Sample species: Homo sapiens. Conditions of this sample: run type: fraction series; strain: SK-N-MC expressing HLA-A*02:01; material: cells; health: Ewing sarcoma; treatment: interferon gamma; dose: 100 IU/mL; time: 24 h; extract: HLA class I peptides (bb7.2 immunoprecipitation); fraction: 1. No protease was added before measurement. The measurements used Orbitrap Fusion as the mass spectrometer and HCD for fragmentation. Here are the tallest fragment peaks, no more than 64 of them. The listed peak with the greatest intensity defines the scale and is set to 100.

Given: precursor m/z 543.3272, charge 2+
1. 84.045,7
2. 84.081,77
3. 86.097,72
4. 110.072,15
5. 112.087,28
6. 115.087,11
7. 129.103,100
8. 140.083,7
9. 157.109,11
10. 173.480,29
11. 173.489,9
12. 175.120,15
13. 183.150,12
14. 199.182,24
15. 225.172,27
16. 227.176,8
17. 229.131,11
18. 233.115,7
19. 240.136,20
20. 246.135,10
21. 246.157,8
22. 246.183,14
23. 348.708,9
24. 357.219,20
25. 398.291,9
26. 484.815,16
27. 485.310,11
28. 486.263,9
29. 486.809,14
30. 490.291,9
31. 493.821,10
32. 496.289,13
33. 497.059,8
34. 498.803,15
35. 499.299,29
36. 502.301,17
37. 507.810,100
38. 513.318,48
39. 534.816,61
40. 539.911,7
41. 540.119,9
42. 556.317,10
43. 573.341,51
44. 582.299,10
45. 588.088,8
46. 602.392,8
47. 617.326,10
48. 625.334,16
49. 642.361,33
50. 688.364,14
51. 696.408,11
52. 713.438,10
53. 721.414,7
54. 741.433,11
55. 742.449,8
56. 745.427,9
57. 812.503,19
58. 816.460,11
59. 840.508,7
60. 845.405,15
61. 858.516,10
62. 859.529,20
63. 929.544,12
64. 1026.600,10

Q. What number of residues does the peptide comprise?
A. Number of residues: 9.

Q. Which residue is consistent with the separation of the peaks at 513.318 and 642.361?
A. The spacing comes out at 129.043. That corresponds to glutamate (E), residue mass 129.043.

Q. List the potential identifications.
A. RLKDEVVRA
Estimated confidence: 0.99
Next best: -

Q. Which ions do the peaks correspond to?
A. 246.157 y2, 573.341 y5, 688.364 y6, 816.460 y7, 929.544 y8, 398.291 b3, 513.318 b4, 642.361 b5, 741.433 b6, 840.508 b7, 498.803 b8(2+), 229.131 y2-17, 556.317 y5-17, 496.289 b4-17, 625.334 b5-17, 490.291 b8-17(2+), 713.438 a6, 812.503 a7, 534.816 p-17(2+), 84.045 Imm-E-18, 84.081 Imm-K-17, 86.097 Imm-L/I, 112.087 Imm-R-17

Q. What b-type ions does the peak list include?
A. b3, b4, b5, b6, b7 and b8.

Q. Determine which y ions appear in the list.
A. y2, y5, y6, y7 and y8.